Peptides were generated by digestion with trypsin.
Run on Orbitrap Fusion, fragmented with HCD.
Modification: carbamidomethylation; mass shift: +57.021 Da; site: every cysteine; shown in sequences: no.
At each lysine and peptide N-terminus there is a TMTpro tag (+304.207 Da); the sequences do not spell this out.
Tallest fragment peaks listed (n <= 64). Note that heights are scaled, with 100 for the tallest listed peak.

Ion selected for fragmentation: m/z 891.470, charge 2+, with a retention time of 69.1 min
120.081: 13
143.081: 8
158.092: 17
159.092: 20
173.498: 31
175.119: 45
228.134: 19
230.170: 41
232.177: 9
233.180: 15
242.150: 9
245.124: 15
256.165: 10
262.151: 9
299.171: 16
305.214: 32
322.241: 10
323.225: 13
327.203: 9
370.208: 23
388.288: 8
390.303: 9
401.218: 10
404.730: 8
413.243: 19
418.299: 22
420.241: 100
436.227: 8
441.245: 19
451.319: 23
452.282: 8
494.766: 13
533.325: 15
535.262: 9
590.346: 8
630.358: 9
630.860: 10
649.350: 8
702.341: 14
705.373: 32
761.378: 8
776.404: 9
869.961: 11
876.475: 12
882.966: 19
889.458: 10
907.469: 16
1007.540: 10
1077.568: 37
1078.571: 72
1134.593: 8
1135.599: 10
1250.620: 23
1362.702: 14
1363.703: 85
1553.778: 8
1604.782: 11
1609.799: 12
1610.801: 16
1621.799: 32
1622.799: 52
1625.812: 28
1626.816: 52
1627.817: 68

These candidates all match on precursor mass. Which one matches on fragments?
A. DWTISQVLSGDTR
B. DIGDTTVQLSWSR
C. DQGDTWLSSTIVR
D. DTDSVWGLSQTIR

Final answer: B, DIGDTTVQLSWSR. Matching b and y ions: 5 for A, 12 for B, 3 for C and 3 for D.

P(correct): 0.99
Fragment annotation: 420.241 b1, 175.119 y1, 1077.568 y9, 705.373 b4, 305.214 cleaved tag, 159.092 Imm-W, 158.092 y1-NH3, 907.469 b6, 533.325 b2, 245.124 y2-NH3, 1362.702 y12, 889.458 b6-H2O, 1135.599 b8 isotope, 535.262 y4, 262.151 y2, 776.404 y6, 1134.593 b8, 590.346 b3